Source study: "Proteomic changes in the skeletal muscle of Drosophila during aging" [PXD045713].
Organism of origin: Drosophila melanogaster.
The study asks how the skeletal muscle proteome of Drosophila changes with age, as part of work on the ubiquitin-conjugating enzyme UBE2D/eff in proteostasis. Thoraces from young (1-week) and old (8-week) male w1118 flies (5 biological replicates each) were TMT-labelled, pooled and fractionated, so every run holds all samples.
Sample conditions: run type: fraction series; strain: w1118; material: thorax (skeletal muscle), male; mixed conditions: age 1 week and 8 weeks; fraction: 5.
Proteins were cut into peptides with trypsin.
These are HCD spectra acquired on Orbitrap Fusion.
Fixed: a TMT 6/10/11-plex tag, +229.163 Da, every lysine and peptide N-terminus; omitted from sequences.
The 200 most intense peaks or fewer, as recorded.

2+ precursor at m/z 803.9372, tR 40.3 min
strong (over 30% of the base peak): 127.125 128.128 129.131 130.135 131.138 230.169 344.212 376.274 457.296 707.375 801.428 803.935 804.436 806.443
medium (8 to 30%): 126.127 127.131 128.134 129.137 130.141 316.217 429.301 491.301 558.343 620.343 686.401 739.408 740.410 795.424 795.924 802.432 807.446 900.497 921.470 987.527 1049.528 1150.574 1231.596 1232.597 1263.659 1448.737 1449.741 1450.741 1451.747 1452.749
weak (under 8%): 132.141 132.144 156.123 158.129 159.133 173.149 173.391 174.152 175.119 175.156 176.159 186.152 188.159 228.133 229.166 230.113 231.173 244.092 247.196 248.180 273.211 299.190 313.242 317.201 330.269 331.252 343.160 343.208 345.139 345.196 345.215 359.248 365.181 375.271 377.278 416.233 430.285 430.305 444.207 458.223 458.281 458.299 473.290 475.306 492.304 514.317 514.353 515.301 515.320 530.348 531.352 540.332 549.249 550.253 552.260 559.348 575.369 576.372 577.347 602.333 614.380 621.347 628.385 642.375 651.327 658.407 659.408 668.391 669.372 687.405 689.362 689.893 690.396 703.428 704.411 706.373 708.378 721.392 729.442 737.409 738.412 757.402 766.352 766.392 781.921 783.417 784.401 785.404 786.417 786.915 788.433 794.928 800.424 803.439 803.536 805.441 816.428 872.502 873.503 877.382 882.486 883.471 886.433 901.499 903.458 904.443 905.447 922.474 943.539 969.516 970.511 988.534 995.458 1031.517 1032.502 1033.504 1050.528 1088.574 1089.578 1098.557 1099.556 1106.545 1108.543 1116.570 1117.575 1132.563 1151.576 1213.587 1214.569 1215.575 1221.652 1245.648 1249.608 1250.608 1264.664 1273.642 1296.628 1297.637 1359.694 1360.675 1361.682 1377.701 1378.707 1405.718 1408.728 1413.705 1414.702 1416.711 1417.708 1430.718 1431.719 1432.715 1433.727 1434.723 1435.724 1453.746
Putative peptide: NLTQDVSEDK 0.99
Elemental formula: C62[13C]8H117N15[15N]2O25
Calculated mass: 1605.8616 Da
Neutral mass: 1605.860 Da
Peak identities: 126.127 tag reporter, 127.125 tag reporter, 127.131 tag reporter, 128.128 tag reporter, 128.134 tag reporter, 129.131 tag reporter, 129.137 tag reporter, 130.135 tag reporter, 130.141 tag reporter, 131.138 tag reporter, 132.141 tag reporter isotope, 230.113 TQ internal, 230.169 intact tag, 231.173 intact tag isotope, 244.092 QD internal, 316.217 a(1), 343.160 QDV internal, 344.212 b(1), 345.139 TQD internal, 345.215 b(1) isotope, 359.248 y(1)-NH3, 376.274 y(1), 377.278 y(1) isotope, 429.301 a(2), 430.305 a(2) isotope, 444.207 TQDV internal, 457.296 b(2), 458.223 LTQD internal, 458.299 b(2) isotope, 473.290 y(2)-H2O, 491.301 y(2), 492.304 y(2) isotope, 530.348 a(3), 531.352 a(3) isotope, 540.332 b(3)-H2O, 558.343 b(3), 559.348 b(3) isotope, 602.333 y(3)-H2O, 620.343 y(3), 621.347 y(3) isotope, 658.407 a(4), 659.408 a(4) isotope, 668.391 b(4)-H2O, 669.372 b(4)-NH3, 686.401 b(4), 687.405 b(4) isotope, 689.362 y(4)-H2O, 707.375 y(4), 708.378 y(4) isotope, 783.417 b(5)-H2O, 784.401 b(5)-NH3, 785.404 b(5)-NH3 isotope, 788.433 y(5)-H2O, 794.928 parent-H2O^2, 795.424 parent-NH3^2, 795.924 parent-NH3^2 isotope, 801.428 b(5), 802.432 b(5) isotope, 803.439 b(5) 2nd isotope, 803.935 parent^2, 804.436 parent^2 isotope, 806.443 y(5), 807.446 y(5) isotope, 872.502 a(6), 873.503 a(6) isotope, 882.486 b(6)-H2O, 883.471 b(6)-NH3, 900.497 b(6), 901.499 b(6) isotope, 903.458 y(6)-H2O, 904.443 y(6)-NH3, 905.447 y(6)-NH3 isotope, 921.470 y(6), 922.474 y(6) isotope, 969.516 b(7)-H2O, 987.527 b(7), 988.534 b(7) isotope, 1031.517 y(7)-H2O, 1032.502 y(7)-NH3, 1033.504 y(7)-NH3 isotope, 1049.528 y(7), 1050.528 y(7) isotope, 1088.574 a(8), 1089.578 a(8) isotope, 1098.557 b(8)-H2O, 1099.556 b(8)-H2O isotope, 1116.570 b(8), 1117.575 b(8) isotope, 1132.563 y(8)-H2O, 1150.574 y(8), 1151.576 y(8) isotope, 1213.587 b(9)-H2O, 1214.569 b(9)-NH3, 1215.575 b(9)-NH3 isotope, 1231.596 b(9), 1232.597 b(9) isotope, 1245.648 y(9)-H2O, 1263.659 y(9), 1264.664 y(9) isotope